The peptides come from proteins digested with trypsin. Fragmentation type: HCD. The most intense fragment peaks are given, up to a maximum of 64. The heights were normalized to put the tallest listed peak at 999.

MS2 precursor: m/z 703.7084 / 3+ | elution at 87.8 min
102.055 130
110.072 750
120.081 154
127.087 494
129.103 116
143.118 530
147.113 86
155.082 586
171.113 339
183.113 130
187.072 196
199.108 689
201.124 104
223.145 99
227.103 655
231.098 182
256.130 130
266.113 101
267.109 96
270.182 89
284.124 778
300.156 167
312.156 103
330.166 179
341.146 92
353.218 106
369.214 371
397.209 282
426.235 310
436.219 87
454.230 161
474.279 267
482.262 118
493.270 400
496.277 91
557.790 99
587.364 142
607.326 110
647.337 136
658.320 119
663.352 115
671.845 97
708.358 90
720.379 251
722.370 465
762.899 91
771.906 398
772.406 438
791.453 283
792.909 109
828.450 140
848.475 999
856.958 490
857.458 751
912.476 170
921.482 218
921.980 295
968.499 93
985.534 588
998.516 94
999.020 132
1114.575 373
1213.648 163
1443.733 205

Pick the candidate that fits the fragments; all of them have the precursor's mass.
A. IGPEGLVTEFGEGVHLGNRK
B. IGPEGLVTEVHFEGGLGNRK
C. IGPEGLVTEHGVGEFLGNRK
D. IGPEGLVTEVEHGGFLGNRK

The answer is D, IGPEGLVTEVEHGGFLGNRK. Number of matched b and y ions: 16 for A, 18 for B, 16 for C and 22 for D.

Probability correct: 99%
Ion assignments: 147.113 is y1, 474.279 is y4, 587.364 is y5, 791.453 is y7, 848.475 is y8, 985.534 is y9, 493.270 is y9^2, 1114.575 is y10, 557.790 is y10^2, 1213.648 is y11, 607.326 is y11^2, 671.845 is y12^2, 1443.733 is y13, 722.370 is y13^2, 771.906 is y14^2, 828.450 is y15^2, 856.958 is y16^2, 921.482 is y17^2, 998.516 is y19^2, 171.113 is b2, 397.209 is b4, 454.230 is b5, 129.103 is y1-H2O, 968.499 is y9-NH3, 762.899 is y14-H2O^2, 912.476 is y17-H2O^2, 436.219 is b5-H2O, 143.118 is a2, 369.214 is a4, 426.235 is a5, 127.087 is int GP-CO, 155.082 is int GP, 183.113 is int VT-H2O, 187.072 is int EG, 199.108 is int PE-CO, 201.124 is int VT, 227.103 is int PE, 231.098 is int TE, 266.113 is int GPE-H2O, 267.109 is int EH, 270.182 is int GLV, 284.124 is int GPE, 300.156 is int EGL, 312.156 is int VTE-H2O, 330.166 is int VTE, 341.146 is int GPEG, 496.277 is int PEGLV, 102.055 is imm E, 110.072 is imm H, 120.081 is imm F, 772.406 is y14^2+i, 857.458 is y16^2+i, 921.980 is y17^2+i, 999.020 is y19^2+i